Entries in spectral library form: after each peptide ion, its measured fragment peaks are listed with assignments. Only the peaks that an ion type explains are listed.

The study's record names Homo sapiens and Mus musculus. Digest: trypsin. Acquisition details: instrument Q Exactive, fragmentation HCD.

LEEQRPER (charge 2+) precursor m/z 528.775
102.054|4[imm. E]  112.087|12[imm. R-NH3]  158.092|8[y1-NH3]  175.119|90[y1]  215.139|48[a2]  243.134|42[b2]  287.133|5[y2-NH3]  334.186|7[y5-H2O++]
334.677|9[y5-NH3++]  343.191|100[y5++]  372.173|5[b3]  384.186|6[y3-NH3]  398.706|7[y6-H2O++]  399.194|7[y6-NH3++]  401.214|53[y3]  407.712|68[y6++]
519.768|10[parent-H2O++]  520.263|25[parent-NH3++]  540.288|12[y4-NH3]  656.336|14[b5]  668.347|14[y5-NH3]  797.392|35[y6-NH3]  854.437|13[a7]  882.429|28[b7]
926.430|22[y7-NH3]
Certainty: high

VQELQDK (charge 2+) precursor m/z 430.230
101.071|18[imm. Q]  129.102|21[y1-H2O]  130.086|12[y1-NH3]  147.113|28[y1]  200.140|10[a2]  211.108|43[b2-NH3]  215.139|9[int(EL-CO)]  225.123|12[int(EL-H2O)]
228.134|51[b2]  240.099|5[int(QE-H2O)]  242.150|14[int(LQ)]  243.134|4[int(EL)]  244.093|21[int(QD)]  244.130|7[y2-H2O]  252.145|4[y4++]  258.110|11[int(QE)]
262.140|67[y2]  340.150|4[b3-NH3]  353.182|18[int(QEL-H2O)]  357.177|16[b3]  371.192|17[int(QEL)]  371.690|52[y6-H2O++]  373.171|48[y3-NH3]  380.695|4[y6++]
390.198|37[y3]  503.283|50[y4]  614.315|34[y5-H2O]  632.326|100[y5]  742.371|16[y6-H2O]  743.358|95[y6-NH3]  760.384|39[y6]
Certainty: high

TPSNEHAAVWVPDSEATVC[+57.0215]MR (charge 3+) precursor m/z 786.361
110.071|8[imm. H]  159.092|63[imm. W]  171.113|6[a2]  173.129|7[int(TV-CO)]  175.119|15[y1]  185.092|15[int(PS)]  199.107|7[b2]  201.123|8[int(TV)]
213.087|26[int(PD)]  217.082|6[int(SE)]  242.150|4[int(AAV)]  258.162|9[int(VW-CO)]  282.108|4[int(PDS-H2O)]  286.156|5[int(VW)]  300.119|11[int(PDS)]  331.125|4[int(SNE)]
369.164|4[b7++]  404.683|17[b8++]  429.160|8[int(PDSE)]  454.218|22[b9++]  466.188|10[y3]  500.201|5[int(PDSEA)]  538.251|6[b10-H2O++]  547.259|24[b10++]
565.256|11[y4]  574.247|10[y10-H2O++]  583.251|45[y10++]  596.790|11[b11++]  666.304|22[y5]  737.340|34[y6]  808.361|17[b8]  866.386|9[y7]
889.417|4[b9-H2O]  890.410|4[b9-NH3]  907.428|44[b9]  953.421|33[y8]  1065.509|5[a10]  1068.445|17[y9]  1093.507|23[b10]  1147.494|5[y10-H2O]
1165.499|100[y10]  1192.573|18[b11]
Certainty: high

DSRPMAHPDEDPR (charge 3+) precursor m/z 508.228
110.071|19[imm. H]  158.092|2[y1-NH3]  175.119|18[y1]  254.161|3[y2-H2O]  255.144|5[y2-NH3]  272.172|100[y2]  342.130|5[int(PDE)]  359.167|3[b3]
360.104|3[int(DED)]  398.180|4[b7++]  446.708|2[b8++]  457.156|22[int(PDED)]  504.219|4[b9++]  568.743|8[b10++]  626.256|11[b11++]  630.302|4[a6]
658.298|10[b6]  728.323|3[y6]  767.362|7[a7]  795.357|16[b7]
Certainty: high